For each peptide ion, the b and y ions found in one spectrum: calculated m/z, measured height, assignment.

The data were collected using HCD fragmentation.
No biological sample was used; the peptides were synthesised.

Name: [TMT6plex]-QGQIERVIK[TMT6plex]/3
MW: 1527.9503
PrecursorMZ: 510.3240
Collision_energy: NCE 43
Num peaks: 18
245.184 1 y2++
358.229 38 b1+
372.768 28 y4++
376.276 100 y1+
415.250 26 b2+
437.290 4 y5++
471.272 32 b6++
489.360 63 y2+
493.832 4 y6++
520.806 7 b7++
543.309 78 b3+
557.861 1 y7++
577.348 4 b8++
586.372 36 y8++
588.428 31 y3+
656.393 22 b4+
785.435 13 b5+
1171.736 3 y8+

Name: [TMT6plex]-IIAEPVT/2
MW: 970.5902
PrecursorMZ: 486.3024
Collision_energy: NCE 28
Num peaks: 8
120.066 7 y1+
316.187 7 y3+
343.254 1 b1+
456.338 4 b2+
527.375 9 b3+
656.418 100 b4+
753.471 3 b5+
852.539 8 b6+

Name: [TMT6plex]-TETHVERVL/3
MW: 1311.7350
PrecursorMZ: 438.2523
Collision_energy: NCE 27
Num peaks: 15
132.102 4 y1+
308.195 3 y5++
331.218 6 b1+
349.687 64 b4++
376.724 35 y6++
387.271 8 y3+
399.221 9 b5++
427.248 41 y7++
460.260 68 b2+
463.743 6 b6++
516.314 65 y4+
561.308 74 b3+
615.382 100 y5+
698.367 12 b4+
752.441 6 y6+

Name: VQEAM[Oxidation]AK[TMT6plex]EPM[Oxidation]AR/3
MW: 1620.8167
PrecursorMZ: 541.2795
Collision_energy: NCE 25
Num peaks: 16
175.119 2 y1+
228.134 37 b2+
245.626 1 y4++
357.177 7 b3+
428.214 2 b4+
488.776 6 y6++
490.244 13 y4+
524.295 9 y7++
566.797 5 b8++
575.249 1 b5+
597.812 12 y8++
619.287 5 y5+
633.331 27 y9++
688.841 5 b10++
697.852 100 y10++
761.881 9 y11++

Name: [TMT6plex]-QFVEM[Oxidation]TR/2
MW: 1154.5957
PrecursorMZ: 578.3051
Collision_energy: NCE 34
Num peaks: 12
175.119 100 y1+
276.167 19 y2+
358.229 85 b1+
423.202 22 y3+
505.297 44 b2+
552.245 4 y4+
604.366 67 b3+
651.313 6 y5+
733.408 93 b4+
798.381 20 y6+
880.444 14 b5+
981.491 11 b6+

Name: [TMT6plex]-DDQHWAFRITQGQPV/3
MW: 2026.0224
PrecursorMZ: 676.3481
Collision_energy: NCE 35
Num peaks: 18
118.086 2 y1+
215.139 100 y2+
345.197 7 b1+
363.174 10 b4++
456.214 5 b5++
460.224 31 b2+
491.733 5 b6++
565.267 2 b7++
588.283 21 b3+
643.317 9 b8++
725.342 16 b4+
750.383 5 b10++
814.413 10 b11++
842.923 32 b12++
906.953 40 b13++
911.421 3 b5+
982.458 2 b6+
1116.616 5 y10+

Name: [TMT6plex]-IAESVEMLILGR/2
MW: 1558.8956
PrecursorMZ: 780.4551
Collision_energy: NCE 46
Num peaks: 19
175.119 53 y1+
232.140 18 y2+
343.254 46 b1+
345.224 16 y3+
414.291 23 b2+
458.309 12 y4+
543.334 31 b3+
571.393 6 y5+
630.366 48 b4+
702.433 22 y6+
729.434 34 b5+
831.476 7 y7+
858.477 100 b6+
930.544 3 y8+
989.518 32 b7+
1017.576 12 y9+
1102.602 6 b8+
1146.619 4 y10+
1217.656 13 y11+

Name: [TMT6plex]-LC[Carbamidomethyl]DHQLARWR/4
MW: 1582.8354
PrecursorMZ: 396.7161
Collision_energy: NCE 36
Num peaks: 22
175.119 53 y1+
259.153 3 y3++
294.672 12 y4++
322.851 26 y7+++
343.254 58 b1+
351.214 52 y5++
361.198 46 y2+
378.189 17 b4++
414.537 3 y9+++
415.243 92 y6++
442.218 26 b5++
483.773 61 y7++
498.760 3 b6++
503.285 30 b2+
534.279 2 b7++
541.286 11 y8++
588.336 6 y4+
618.312 100 b3+
621.301 22 y9++
701.421 6 y5+
755.371 14 b4+
829.479 4 y6+

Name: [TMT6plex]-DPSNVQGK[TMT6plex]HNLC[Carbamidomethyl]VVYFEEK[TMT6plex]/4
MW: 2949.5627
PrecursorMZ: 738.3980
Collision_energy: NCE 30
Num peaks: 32
345.197 15 b1+
376.276 32 y1+
391.218 4 y4++
472.750 4 y5++
474.602 11 b9+++
505.318 38 y2+
512.616 37 b10+++
550.311 37 b11+++
603.654 100 b12+++
634.361 50 y3+
636.677 100 b13+++
642.869 14 b8++
643.325 13 b4+
669.700 95 b14+++
711.399 13 b9++
724.054 34 b15+++
742.393 5 b5+
768.420 7 b10++
773.077 3 b16+++
781.429 59 y4+
816.091 8 b17+++
824.962 6 b11++
869.465 3 y18+++
870.452 4 b6+
904.978 9 b12++
944.493 55 y5+
954.512 16 b13++
1004.046 16 b14++
1043.561 18 y6+
1085.578 4 b15++
1142.630 4 y7+
1302.660 3 y8+

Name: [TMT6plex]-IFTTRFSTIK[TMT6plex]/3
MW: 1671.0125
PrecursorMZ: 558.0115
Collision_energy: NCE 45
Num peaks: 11
343.254 80 b1+
376.276 100 y1+
424.763 9 b5++
489.360 44 y2+
490.323 44 b2+
590.407 27 y3+
591.370 42 b3+
665.390 13 y9++
677.440 35 y4+
692.418 13 b4+
824.508 23 y5+

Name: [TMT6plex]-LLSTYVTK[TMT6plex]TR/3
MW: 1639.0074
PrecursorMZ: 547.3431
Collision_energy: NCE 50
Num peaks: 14
175.119 88 y1+
276.167 11 y2+
343.254 100 b1+
456.338 49 b2+
543.370 53 b3+
644.418 40 b4+
734.472 8 y4+
807.481 13 b5+
833.541 7 y5+
906.550 6 b6+
996.604 3 y6+
1097.652 5 y7+
1184.684 6 y8+
1297.768 5 y9+

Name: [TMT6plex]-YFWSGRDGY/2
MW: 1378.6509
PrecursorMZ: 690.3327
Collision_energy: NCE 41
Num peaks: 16
182.081 32 y1+
239.103 13 y2+
354.130 5 y3+
393.234 98 b1+
510.231 7 y4+
513.772 9 b6++
540.302 100 b2+
567.252 17 y5+
571.285 15 b7++
599.796 3 b8++
654.284 28 y6+
726.381 39 b3+
813.413 26 b4+
840.363 29 y7+
870.435 18 b5+
987.432 49 y8+

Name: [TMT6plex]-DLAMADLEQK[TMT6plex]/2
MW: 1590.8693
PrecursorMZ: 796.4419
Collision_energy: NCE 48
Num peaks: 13
345.197 100 b1+
376.276 17 y1+
458.281 40 b2+
504.334 8 y2+
529.318 43 b3+
633.377 3 y3+
660.359 12 b4+
731.396 4 b5+
746.461 4 y4+
846.423 18 b6+
861.488 1 y5+
932.525 1 y6+
959.507 2 b7+

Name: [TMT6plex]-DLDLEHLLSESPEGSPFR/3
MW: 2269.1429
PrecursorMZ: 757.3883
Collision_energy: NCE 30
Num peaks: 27
175.119 1 y1+
345.197 1 b1+
395.198 2 y7++
419.240 2 y3+
476.750 100 b6++
506.272 1 y4+
533.293 60 b7++
563.294 5 y5+
573.308 10 b3+
589.835 24 b8++
633.351 11 b9++
686.392 3 b4+
692.336 1 y6+
697.872 9 b10++
728.365 5 y13++
741.388 15 b11++
789.389 23 y7+
815.435 32 b5+
849.428 2 y15++
854.436 2 b13++
876.421 18 y8+
926.462 1 b15++
952.494 6 b6+
1005.464 10 y9+
1092.496 33 y10+
1205.580 27 y11+
1318.664 6 y12+